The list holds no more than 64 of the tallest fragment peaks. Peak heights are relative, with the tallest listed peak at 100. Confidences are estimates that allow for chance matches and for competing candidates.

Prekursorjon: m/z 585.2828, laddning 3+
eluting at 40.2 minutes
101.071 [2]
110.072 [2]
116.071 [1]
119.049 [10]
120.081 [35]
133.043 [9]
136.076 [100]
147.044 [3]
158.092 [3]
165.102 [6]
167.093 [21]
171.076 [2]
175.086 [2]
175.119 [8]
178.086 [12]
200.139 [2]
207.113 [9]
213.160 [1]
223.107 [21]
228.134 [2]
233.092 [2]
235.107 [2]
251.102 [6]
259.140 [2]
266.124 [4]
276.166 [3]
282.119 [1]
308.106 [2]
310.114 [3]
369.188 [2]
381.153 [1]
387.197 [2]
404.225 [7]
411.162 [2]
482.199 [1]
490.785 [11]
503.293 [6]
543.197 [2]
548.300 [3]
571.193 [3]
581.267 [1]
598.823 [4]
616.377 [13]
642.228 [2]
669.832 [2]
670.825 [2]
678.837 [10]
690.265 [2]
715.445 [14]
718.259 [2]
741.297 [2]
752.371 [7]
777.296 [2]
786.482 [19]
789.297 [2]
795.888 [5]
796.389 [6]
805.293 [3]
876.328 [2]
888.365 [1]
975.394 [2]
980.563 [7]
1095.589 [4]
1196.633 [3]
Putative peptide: YSFC[+57.0215]TDH[+57.0215]AVLVQTR
Assignment confidence: 90%
Monoisotopic mass: 1752.8254 Da | Precursor error: +0.7 ppm | Intensity explained: 81% | Bond coverage: 13 of 13 | Protein: Fibronectin (Fn1, P11276) | Residues: 398-411 | Taxon: Mus musculus | Observed mass: 1752.827 Da | Order not fixed by the main ion series: none
Ion assignments: 175.119 y1, 276.166 y2, 404.225 y3, 503.293 y4, 616.377 y5, 715.445 y6, 786.482 y7, 980.563 y8, 490.785 y8++, 1095.589 y9, 548.300 y9++, 1196.633 y10, 598.823 y10++, 678.837 y11++, 752.371 y12++, 795.888 y13++, 251.102 b2, 158.092 y1-NH3, 259.140 y2-NH3, 387.197 y3-NH3, 669.832 y11-H2O++, 233.092 b2-H2O, 223.107 a2, 200.139 VQ-CO internal, 207.113 SF-CO internal, 213.160 VL internal, 228.134 VQ internal, 235.107 SF internal, 266.124 H[+57.0215]A internal, 282.119 DH[+57.0215]-CO internal, 308.106 FC[+57.0215] internal, 310.114 DH[+57.0215] internal, 381.153 DH[+57.0215]A internal, 411.162 TDH[+57.0215] internal, 482.199 TDH[+57.0215]A internal, 571.193 C[+57.0215]TDH[+57.0215] internal, 101.071 imm Q, 110.072 imm H, 120.081 imm F, 133.043 imm C(cam), 136.076 imm Y, 796.389 y13++ iso1

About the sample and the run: The specimen is from Mus musculus. The sample: strain: CD1; material: plasma; extract: heparin-bound fraction; health: normal pancreas. Proteins were digested with trypsin. MS used: Q Exactive.